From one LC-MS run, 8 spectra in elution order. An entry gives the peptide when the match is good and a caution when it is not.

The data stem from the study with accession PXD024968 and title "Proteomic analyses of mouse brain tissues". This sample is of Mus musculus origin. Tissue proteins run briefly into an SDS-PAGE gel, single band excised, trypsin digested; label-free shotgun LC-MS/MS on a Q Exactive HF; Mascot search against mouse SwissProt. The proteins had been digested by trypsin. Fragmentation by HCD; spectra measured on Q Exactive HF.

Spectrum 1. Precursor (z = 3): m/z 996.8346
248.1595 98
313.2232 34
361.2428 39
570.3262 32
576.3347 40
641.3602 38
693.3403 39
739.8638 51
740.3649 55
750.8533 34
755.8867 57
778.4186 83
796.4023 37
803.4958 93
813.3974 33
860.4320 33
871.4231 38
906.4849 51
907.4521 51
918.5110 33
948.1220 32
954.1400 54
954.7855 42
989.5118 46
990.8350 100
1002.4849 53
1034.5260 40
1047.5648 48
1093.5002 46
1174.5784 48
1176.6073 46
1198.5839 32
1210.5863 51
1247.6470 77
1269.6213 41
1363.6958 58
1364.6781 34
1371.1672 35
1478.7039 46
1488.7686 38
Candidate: KALQEAHQQTLDDLQAEEDKVNTLTK with a sodium ion in place of a proton (+21.982 Da) (unlocalised), 90%
Explained peaks:
248.1595 98 y2
313.2232 34 b3
361.2428 39 y3
570.3262 32 b5
576.3347 40 y5
641.3602 38 b6
693.3403 39 ?
739.8638 51 b13(2+)
740.3649 55 b13(2+)+i
750.8533 34 ?
755.8867 57 y13(2+)
778.4186 83 b7
796.4023 37 b14(2+)
803.4958 93 y7
813.3974 33 y14(2+)
860.4320 33 b15(2+)
871.4231 38 ?
906.4849 51 b8
907.4521 51 ?
918.5110 33 y8
948.1220 32 ?
954.1400 54 ?
954.7855 42 ?
989.5118 46 ?
990.8350 100 precursor-H2O(3+)
1002.4849 53 ?
1034.5260 40 b9
1047.5648 48 y9
1093.5002 46 b19(2+)
1174.5784 48 y20(2+)
1176.6073 46 ?
1198.5839 32 y10
1210.5863 51 ?
1247.6470 77 ?
1269.6213 41 y11
1363.6958 58 b12
1364.6781 34 ?
1371.1672 35 b24(2+)
1478.7039 46 b13
1488.7686 38 ?

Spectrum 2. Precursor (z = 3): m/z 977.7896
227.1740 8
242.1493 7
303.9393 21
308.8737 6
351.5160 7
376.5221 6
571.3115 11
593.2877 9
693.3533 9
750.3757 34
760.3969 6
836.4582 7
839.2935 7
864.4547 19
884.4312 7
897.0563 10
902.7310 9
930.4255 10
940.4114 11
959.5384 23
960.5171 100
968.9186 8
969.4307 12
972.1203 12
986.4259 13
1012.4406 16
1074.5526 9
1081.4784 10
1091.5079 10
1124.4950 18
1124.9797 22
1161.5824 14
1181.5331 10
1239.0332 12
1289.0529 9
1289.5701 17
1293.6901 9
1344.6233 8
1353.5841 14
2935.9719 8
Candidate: no confident match

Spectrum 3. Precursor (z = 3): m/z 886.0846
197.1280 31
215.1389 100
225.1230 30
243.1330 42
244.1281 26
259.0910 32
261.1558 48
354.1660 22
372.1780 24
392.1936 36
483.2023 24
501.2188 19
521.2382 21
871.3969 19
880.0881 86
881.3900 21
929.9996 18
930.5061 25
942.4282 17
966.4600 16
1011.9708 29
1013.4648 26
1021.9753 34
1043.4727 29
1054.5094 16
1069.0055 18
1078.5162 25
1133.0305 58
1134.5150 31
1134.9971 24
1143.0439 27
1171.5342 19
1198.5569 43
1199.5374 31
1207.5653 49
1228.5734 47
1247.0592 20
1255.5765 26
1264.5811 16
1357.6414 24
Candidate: none found

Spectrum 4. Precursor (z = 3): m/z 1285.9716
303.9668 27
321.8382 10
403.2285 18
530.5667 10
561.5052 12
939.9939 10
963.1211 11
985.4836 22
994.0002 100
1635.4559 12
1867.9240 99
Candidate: TVEDLVKDHLM(+15.99)YLDAVQEFADWLHSAKEELHR via the M+2 peak, 50% or TVEDLVKDHLMYLDAVQEFADW(+15.99)LHSAKEELHR via the M+2 peak, 5%
Explained peaks for the leading candidate:
303.9668 27 ?
321.8382 10 ?
403.2285 18 ?
530.5667 10 ?
561.5052 12 ?
939.9939 10 ?
963.1211 11 ?
985.4836 22 b17-NH3(2+)
994.0002 100 b17(2+)
1635.4559 12 ?
1867.9240 99 y15

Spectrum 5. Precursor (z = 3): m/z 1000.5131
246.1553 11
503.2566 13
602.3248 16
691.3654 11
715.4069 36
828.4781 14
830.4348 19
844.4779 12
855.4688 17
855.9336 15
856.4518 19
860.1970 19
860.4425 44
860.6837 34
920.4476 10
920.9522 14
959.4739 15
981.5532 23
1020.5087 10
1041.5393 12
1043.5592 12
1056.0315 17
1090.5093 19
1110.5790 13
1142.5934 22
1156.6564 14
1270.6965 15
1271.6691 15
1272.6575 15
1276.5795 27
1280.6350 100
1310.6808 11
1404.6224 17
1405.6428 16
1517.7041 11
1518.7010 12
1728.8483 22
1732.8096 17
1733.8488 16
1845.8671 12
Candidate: RNEITLQWTKPVYDGGSMITGYIVEK via the M+1 peak, 50%
Explained peaks:
246.1553 11 ?
503.2566 13 ?
602.3248 16 ?
691.3654 11 y6-NH3
715.4069 36 ?
828.4781 14 ?
830.4348 19 ?
844.4779 12 ?
855.4688 17 b7
855.9336 15 y16-H2O(2+)
856.4518 19 ?
860.1970 19 ?
860.4425 44 ?
860.6837 34 ?
920.4476 10 ?
920.9522 14 ?
959.4739 15 ?
981.5532 23 ?
1020.5087 10 ?
1041.5393 12 b8
1043.5592 12 ?
1056.0315 17 ?
1090.5093 19 ?
1110.5790 13 ?
1142.5934 22 b9
1156.6564 14 ?
1270.6965 15 b10
1271.6691 15 ?
1272.6575 15 ?
1276.5795 27 ?
1280.6350 100 ?
1310.6808 11 ?
1404.6224 17 ?
1405.6428 16 ?
1517.7041 11 ?
1518.7010 12 ?
1728.8483 22 y16
1732.8096 17 ?
1733.8488 16 ?
1845.8671 12 ?

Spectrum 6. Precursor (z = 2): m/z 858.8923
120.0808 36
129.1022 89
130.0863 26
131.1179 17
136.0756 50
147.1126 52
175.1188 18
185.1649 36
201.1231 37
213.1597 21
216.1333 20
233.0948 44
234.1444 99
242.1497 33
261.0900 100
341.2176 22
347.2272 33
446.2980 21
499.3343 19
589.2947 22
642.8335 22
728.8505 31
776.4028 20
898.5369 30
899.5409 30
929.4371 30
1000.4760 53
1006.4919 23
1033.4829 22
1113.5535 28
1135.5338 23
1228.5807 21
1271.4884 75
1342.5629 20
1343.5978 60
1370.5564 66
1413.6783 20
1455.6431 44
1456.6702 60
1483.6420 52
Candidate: MEIDDLASNMEVISK with a sodium ion in place of a proton (+21.982 Da); the site is not settled, 90%
Explained peaks:
120.0808 36 ?
129.1022 89 y1-H2O
130.0863 26 y1-NH3
131.1179 17 ?
136.0756 50 ?
147.1126 52 y1
175.1188 18 ?
185.1649 36 internal VI-CO
201.1231 37 internal IS
213.1597 21 internal VI
216.1333 20 y2-H2O
233.0948 44 a2
234.1444 99 y2
242.1497 33 ?
261.0900 100 b2
341.2176 22 ?
347.2272 33 y3
446.2980 21 y4
499.3343 19 ?
589.2947 22 ?
642.8335 22 ?
728.8505 31 y13(2+)
776.4028 20 ?
898.5369 30 ?
899.5409 30 ?
929.4371 30 y8
1000.4760 53 y9
1006.4919 23 ?
1033.4829 22 ?
1113.5535 28 y10
1135.5338 23 ?
1228.5807 21 y11
1271.4884 75 b11
1342.5629 20 a12
1343.5978 60 ?
1370.5564 66 b12
1413.6783 20 ?
1455.6431 44 a13
1456.6702 60 ?
1483.6420 52 b13

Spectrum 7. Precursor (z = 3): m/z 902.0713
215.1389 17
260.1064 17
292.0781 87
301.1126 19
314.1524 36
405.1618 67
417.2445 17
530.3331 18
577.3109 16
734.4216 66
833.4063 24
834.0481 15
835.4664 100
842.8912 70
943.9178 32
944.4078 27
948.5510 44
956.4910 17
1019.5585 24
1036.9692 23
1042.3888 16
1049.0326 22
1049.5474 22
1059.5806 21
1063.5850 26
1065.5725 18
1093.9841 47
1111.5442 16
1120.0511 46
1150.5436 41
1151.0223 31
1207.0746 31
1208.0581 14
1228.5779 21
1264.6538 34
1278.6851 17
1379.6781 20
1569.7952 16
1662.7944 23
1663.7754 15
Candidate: MC(+57.02)LLNWSDPADDGGSDITGFIIER with a sodium ion in place of a proton (+21.982 Da); the site is not settled, 90%
Explained peaks:
215.1389 17 internal IT
260.1064 17 ?
292.0781 87 b2
301.1126 19 ?
314.1524 36 ?
405.1618 67 b3
417.2445 17 y3
530.3331 18 y4
577.3109 16 ?
734.4216 66 y6
833.4063 24 ?
834.0481 15 ?
835.4664 100 y7
842.8912 70 ?
943.9178 32 y18(2+)
944.4078 27 ?
948.5510 44 y8
956.4910 17 ?
1019.5585 24 ?
1036.9692 23 y19(2+)
1042.3888 16 ?
1049.0326 22 ?
1049.5474 22 ?
1059.5806 21 ?
1063.5850 26 y9
1065.5725 18 ?
1093.9841 47 y20(2+)
1111.5442 16 ?
1120.0511 46 ?
1150.5436 41 ?
1151.0223 31 ?
1207.0746 31 y22(2+)
1208.0581 14 ?
1228.5779 21 ?
1264.6538 34 y12
1278.6851 17 ?
1379.6781 20 y13
1569.7952 16 ?
1662.7944 23 y16
1663.7754 15 ?

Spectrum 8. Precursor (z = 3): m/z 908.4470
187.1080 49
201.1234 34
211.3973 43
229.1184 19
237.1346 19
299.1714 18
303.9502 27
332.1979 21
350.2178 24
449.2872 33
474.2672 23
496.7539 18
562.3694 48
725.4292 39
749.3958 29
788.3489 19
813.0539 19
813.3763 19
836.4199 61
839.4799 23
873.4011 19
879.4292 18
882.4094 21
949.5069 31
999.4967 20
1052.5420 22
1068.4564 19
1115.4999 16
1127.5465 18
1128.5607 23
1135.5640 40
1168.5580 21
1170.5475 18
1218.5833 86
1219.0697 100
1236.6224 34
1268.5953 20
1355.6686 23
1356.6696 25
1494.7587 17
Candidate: HVLVLYNC(+57.02)Q(+0.98)LDMTGEISFQAANAK, 55% or HVLVLYNC(+57.02)QLDMTGEISFQAANAK via the M+1 peak, 40%
Explained peaks for the leading candidate:
187.1080 49 ?
201.1234 34 y2-NH3
211.3973 43 ?
229.1184 19 internal LD
237.1346 19 b2
299.1714 18 ?
303.9502 27 ?
332.1979 21 y3
350.2178 24 b3
449.2872 33 b4
474.2672 23 y5
496.7539 18 ?
562.3694 48 b5
725.4292 39 b6
749.3958 29 y7
788.3489 19 ?
813.0539 19 ?
813.3763 19 ?
836.4199 61 y8
839.4799 23 b7
873.4011 19 ?
879.4292 18 ?
882.4094 21 ?
949.5069 31 y9
999.4967 20 b8
1052.5420 22 ?
1068.4564 19 ?
1115.4999 16 ?
1127.5465 18 ?
1128.5607 23 b9
1135.5640 40 y11
1168.5580 21 ?
1170.5475 18 ?
1218.5833 86 ?
1219.0697 100 ?
1236.6224 34 y12
1268.5953 20 ?
1355.6686 23 ?
1356.6696 25 b11
1494.7587 17 ?